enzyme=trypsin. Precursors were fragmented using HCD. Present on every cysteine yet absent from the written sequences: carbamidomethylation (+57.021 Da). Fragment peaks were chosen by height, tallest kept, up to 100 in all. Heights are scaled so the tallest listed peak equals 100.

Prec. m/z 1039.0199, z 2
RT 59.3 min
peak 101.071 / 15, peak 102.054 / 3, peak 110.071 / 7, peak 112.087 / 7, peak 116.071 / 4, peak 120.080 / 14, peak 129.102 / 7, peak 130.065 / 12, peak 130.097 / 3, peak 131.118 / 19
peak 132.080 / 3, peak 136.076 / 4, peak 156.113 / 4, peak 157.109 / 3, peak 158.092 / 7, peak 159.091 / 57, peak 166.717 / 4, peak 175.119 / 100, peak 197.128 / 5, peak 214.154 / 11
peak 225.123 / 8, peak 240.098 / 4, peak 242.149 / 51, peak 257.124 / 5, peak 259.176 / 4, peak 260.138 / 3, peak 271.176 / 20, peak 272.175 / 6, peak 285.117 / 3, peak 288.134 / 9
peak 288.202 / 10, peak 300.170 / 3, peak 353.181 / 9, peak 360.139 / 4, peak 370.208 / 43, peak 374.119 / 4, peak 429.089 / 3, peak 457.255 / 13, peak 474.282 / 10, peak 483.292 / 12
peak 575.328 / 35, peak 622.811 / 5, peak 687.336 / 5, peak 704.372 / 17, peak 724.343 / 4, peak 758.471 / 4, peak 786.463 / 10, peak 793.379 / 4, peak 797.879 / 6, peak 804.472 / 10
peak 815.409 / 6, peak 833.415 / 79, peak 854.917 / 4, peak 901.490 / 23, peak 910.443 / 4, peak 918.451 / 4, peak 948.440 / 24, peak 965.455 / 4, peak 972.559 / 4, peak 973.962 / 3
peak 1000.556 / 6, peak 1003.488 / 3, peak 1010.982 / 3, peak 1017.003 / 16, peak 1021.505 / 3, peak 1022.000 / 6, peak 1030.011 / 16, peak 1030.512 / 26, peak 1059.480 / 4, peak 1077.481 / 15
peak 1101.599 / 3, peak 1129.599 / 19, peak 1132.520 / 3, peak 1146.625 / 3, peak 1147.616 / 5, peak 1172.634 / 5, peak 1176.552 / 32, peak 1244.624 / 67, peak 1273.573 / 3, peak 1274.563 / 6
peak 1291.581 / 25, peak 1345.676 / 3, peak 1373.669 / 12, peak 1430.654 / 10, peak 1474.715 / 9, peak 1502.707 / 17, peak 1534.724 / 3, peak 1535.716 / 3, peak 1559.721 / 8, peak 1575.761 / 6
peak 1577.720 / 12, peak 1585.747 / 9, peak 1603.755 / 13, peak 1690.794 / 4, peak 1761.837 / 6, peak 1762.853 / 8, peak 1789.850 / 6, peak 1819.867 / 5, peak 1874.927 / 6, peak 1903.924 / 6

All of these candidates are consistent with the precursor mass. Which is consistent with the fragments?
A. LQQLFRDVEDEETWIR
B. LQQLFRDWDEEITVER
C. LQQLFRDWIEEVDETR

LQQLFRDVEDEETWIR, labeled A. Matches among the b and y ions: 27 for A, 11 for B and 11 for C.

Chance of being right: 0.99
Peak labels: y1 (175.119); y2 (288.202); y3 (474.282); y4 (575.328); y5 (704.372); y6 (833.415); y7 (948.440); y8 (1077.481); y9 (1176.552); y10 (1291.581); y11²⁺ (724.343); y12²⁺ (797.879); y14²⁺ (918.451); b2 (242.149); b3 (370.208); b4 (483.292); b6 (786.463); b7 (901.490); b8 (1000.556); b9 (1129.599); b10 (1244.624); b10²⁺ (622.811); b11 (1373.669); b11²⁺ (687.336); b12 (1502.707); b13 (1603.755); b14 (1789.850); y1-H2O (157.109); y1-NH3 (158.092); y2-NH3 (271.176); y3-NH3 (457.255); y6-H2O (815.409); y8-H2O (1059.480); y10-H2O (1273.573); y10-NH3 (1274.563); y11-NH3 (1430.654); y12-NH3 (1577.720); y13-NH3 (1690.794); y15-NH3²⁺ (973.962); b2-NH3 (225.123); b3-NH3 (353.181); b13-H2O (1585.747); b13-H2O²⁺ (793.379); a2 (214.154); a6 (758.471); a8 (972.559); a9 (1101.599); a11 (1345.676); a12 (1474.715); a13 (1575.761); a14 (1761.837); parent-H2O²⁺ (1030.011); parent-NH3²⁺ (1030.512); int. QQ (257.124); int. TW-CO (260.138); int. WI-CO (272.175); int. TW (288.134); int. WI (300.170); int. EET (360.139); int. EDE (374.119); Q immonium (101.071); E immonium (102.054); R-NH3 immonium (112.087); F immonium (120.080); W immonium (159.091); a14 13C (1762.853)